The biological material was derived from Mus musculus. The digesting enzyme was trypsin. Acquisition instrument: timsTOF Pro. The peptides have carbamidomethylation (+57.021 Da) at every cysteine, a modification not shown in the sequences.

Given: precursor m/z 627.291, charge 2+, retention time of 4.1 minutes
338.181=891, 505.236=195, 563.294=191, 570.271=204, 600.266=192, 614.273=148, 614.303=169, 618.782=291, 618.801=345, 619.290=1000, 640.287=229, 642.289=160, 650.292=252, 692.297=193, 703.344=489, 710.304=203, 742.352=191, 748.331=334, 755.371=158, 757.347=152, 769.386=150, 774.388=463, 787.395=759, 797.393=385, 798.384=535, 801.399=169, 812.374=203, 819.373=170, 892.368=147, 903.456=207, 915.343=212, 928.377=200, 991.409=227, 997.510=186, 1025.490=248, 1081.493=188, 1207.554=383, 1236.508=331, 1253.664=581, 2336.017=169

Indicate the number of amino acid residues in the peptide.
Peptide length = 11 residues.

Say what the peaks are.
338.181 is y(2); 703.344 is y(5); 774.388 is y(6); 1025.490 is y(8); 570.271 is y(9)++; 650.292 is b(7); 618.782 is precursor-NH3++

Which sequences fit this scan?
{"GGNNHAVEHYR": "secure, 99%"}